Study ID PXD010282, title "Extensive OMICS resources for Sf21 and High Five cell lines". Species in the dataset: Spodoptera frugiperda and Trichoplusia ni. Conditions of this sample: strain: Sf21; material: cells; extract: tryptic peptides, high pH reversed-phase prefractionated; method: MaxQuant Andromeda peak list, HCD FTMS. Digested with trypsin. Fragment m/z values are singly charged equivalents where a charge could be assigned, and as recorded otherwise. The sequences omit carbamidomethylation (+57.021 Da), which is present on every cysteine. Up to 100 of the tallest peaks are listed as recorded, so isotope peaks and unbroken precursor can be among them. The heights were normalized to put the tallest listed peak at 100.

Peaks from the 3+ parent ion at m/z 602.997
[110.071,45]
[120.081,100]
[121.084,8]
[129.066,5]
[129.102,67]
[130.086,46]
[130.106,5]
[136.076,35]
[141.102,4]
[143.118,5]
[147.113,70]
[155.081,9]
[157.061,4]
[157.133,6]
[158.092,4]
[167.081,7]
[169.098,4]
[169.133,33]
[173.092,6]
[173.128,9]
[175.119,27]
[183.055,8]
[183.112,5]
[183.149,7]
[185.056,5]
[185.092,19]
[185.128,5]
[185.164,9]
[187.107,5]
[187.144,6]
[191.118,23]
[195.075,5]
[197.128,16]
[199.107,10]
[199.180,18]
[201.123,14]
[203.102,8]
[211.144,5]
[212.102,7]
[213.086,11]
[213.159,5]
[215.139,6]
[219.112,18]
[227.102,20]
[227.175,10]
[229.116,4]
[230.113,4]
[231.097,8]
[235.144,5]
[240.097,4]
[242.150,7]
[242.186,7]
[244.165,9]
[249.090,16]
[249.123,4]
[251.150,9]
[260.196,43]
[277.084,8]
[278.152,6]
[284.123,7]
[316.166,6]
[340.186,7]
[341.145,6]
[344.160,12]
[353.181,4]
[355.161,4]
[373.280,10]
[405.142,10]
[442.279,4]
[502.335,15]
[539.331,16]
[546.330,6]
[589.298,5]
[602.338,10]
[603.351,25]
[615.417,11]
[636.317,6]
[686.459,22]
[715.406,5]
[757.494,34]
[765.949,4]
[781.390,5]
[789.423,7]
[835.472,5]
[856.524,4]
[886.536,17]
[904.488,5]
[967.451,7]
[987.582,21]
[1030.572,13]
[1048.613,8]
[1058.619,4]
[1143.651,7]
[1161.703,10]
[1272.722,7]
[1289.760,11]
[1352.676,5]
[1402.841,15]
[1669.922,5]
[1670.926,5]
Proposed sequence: M(+15.99)EQLQLFRGDTVLLK
Confidence: 99%
Alternatives: none
Formula: C80H135N21O24S | Calculated monoisotopic mass: 1805.9710 Da | Explained intensity: 37% | Bonds covered: 8 of 14 | Residues whose order the peaks leave open: M1-E2, F7-V12
What each peak is: 120.081 -> imm(F) | 121.084 -> imm(F) 13C | 129.102 -> y1-H2O | 130.086 -> y1-NH3 | 130.106 -> y1-H2O 13C | 147.113 -> y1 | 187.144 -> y3(2+) | 213.086 -> b2-CH4SO | 242.186 -> y2-H2O | 249.090 -> a2 | 260.196 -> y2 | 277.084 -> b2 | 341.145 -> b3-CH4SO | 373.280 -> y3 | 405.142 -> b3 | 765.949 -> y13(2+) | 1048.613 -> y9 | 1161.703 -> y10 | 1272.722 -> y11-NH3 | 1289.760 -> y11 | 1402.841 -> y12